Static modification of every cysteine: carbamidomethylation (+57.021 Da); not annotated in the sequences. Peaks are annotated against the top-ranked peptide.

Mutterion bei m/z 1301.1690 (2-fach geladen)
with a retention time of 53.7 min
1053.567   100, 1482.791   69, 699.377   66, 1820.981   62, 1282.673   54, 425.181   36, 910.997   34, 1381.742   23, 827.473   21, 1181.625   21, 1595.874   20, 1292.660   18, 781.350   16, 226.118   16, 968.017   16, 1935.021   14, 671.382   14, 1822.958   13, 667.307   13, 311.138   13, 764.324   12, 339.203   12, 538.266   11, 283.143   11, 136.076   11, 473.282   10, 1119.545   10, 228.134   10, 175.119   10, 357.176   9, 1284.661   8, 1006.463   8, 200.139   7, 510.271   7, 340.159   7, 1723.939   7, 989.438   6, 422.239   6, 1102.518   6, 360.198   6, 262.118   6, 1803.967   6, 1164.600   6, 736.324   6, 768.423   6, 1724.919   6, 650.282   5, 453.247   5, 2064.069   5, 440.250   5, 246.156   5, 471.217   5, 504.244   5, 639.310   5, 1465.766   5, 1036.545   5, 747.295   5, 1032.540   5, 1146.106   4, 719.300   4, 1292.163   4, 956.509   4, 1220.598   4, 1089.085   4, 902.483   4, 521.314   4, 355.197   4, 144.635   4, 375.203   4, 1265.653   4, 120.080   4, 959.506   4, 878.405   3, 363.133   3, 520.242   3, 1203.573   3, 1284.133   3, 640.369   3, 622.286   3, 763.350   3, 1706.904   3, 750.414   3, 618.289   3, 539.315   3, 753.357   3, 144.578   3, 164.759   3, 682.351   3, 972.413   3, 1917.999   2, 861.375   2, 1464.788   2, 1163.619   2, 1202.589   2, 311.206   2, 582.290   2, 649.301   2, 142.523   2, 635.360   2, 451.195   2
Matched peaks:
* 175.119 = y1 +R
* 246.156 = y2 +A
* 360.198 = y3 +N
* 473.282 = y4 +L
* 699.377 = y6 +PE
* 827.473 = y7 +K
* 956.509 = y8 +E
* 1053.567 = y9 +P
* 1181.625 = y10 +Q
* 1282.673 = y11 +T
* 1381.742 = y12 +V
* 1482.791 = y13 +T
* 1595.874 = y14 +I
* 1723.939 = y15 +Q
* 1820.981 = y16 +P
* 910.997 = y16 2+
* 1935.021 = y17 +N
* 968.017 = y17 2+
* 2064.069 = y18 +E
* 1032.540 = y18 2+
* 1089.085 = y19 2+ +L
* 1146.106 = y20 2+ +N
* 311.138 = b2 +YF
* 425.181 = b3 +N
* 538.266 = b4 +L
* 667.307 = b5 +E
* 781.350 = b6 +N
* 878.405 = b7 +P
* 1006.463 = b8 +Q
* 1119.545 = b9 +I
* 1220.598 = b10 +T
* 682.351 = y6-NH3
* 1036.545 = y9-NH3
* 1163.619 = y10-H2O
* 1164.600 = y10-NH3
* 1265.653 = y11-NH3
* 1464.788 = y13-H2O
* 1465.766 = y13-NH3
* 1706.904 = y15-NH3
* 1803.967 = y16-NH3
* 902.483 = y16-NH3 2+
* 1917.999 = y17-NH3
* 959.506 = y17-NH3 2+
* 649.301 = b5-H2O
* 650.282 = b5-NH3
* 764.324 = b6-NH3
* 861.375 = b7-NH3
* 989.438 = b8-NH3
* 1102.518 = b9-NH3
* 1202.589 = b10-H2O
* 1203.573 = b10-NH3
* 283.143 = a2
* 510.271 = a4
* 639.310 = a5
* 753.357 = a6
* 1292.163 = p-H2O 2+
* 1292.660 = p-NH3 2+
* 200.139 = int NL-CO
* 226.118 = int PQ
* 228.134 = int NL
* 262.118 = int FN
* 339.203 = int PQI
* 340.159 = int NPQ
* 355.197 = int PEK
* 357.176 = int NLE
* 375.203 = int FNL
* 440.250 = int PQIT
* 453.247 = int NPQI
* 471.217 = int NLEN
* 504.244 = int FNLE
* 539.315 = int PQITV
* 640.369 = int PQITVT
* 120.080 = F immonium
* 136.076 = Y immonium
Best match: YFNLENPQITVTQPEKPELNAR
Probability correct: 99%
Molecular formula: C116H181N31O37
Calculated monoisotopic mass: 2600.3235 Da
Precursor error: -0.0 ppm
Explained intensity: 89%
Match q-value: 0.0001
Neutral mass: 2600.323 Da

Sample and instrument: Conditions of this sample: organism: Metallosphaera javensis; material: whole cells; treatment: none (host monoculture). The digest was prepared with trypsin. Tandem mass spectra were obtained on Orbitrap Exploris 480 by means of HCD fragmentation.